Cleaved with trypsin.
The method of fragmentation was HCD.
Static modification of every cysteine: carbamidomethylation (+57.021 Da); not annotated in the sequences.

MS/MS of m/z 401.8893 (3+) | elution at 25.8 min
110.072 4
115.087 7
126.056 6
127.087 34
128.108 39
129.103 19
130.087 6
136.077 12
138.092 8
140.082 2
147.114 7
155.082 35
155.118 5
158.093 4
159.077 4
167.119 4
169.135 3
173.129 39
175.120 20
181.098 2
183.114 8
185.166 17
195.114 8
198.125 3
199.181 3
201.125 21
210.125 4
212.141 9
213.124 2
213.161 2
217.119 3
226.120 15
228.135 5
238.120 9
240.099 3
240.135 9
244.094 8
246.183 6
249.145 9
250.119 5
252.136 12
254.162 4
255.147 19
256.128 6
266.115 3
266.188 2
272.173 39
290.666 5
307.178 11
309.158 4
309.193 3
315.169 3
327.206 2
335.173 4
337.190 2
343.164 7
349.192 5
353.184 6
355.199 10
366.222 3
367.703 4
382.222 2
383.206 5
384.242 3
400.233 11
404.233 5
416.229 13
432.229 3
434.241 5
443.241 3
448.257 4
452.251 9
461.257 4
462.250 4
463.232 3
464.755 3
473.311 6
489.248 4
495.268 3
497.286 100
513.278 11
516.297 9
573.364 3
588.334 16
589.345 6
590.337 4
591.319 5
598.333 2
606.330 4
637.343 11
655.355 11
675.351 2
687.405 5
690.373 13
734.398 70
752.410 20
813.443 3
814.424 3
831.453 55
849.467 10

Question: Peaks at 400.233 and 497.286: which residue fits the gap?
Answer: Taking the difference yields 97.053, in agreement with proline (P), residue mass 97.053.

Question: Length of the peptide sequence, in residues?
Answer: It contains 12 residues.

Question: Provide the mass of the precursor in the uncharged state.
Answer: 1202.646 Da, which is the difference m/z − 1.00728 multiplied by 3.

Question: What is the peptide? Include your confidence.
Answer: VTGPPPGTPQPR (99%)

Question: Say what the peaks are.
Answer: 175.120 y1, 272.173 y2, 400.233 y3, 497.286 y4, 249.145 y4++, 598.333 y5, 655.355 y6, 752.410 y7, 849.467 y8, 201.125 b2, 355.199 b4, 452.251 b5, 606.330 b7, 158.093 y1-NH3, 254.162 y2-H2O, 255.147 y2-NH3, 382.222 y3-H2O, 383.206 y3-NH3, 290.666 y5-H2O++, 637.343 y6-H2O, 734.398 y7-H2O, 367.703 y7-H2O++, 831.453 y8-H2O, 416.229 y8-H2O++, 464.755 y9-H2O++, 183.114 b2-H2O, 240.135 b3-H2O, 337.190 b4-H2O, 434.241 b5-H2O, 173.129 a2, 327.206 a4, 127.087 int GP-CO, 155.082 int GP, 159.077 int TG, 167.119 int PP-CO, 195.114 int PP, 198.125 int PQ-CO, 226.120 int PQ, 238.120 int TGP-H2O, 252.136 int GPP, 256.128 int TGP, 349.192 int GPPP, 353.184 int TGPP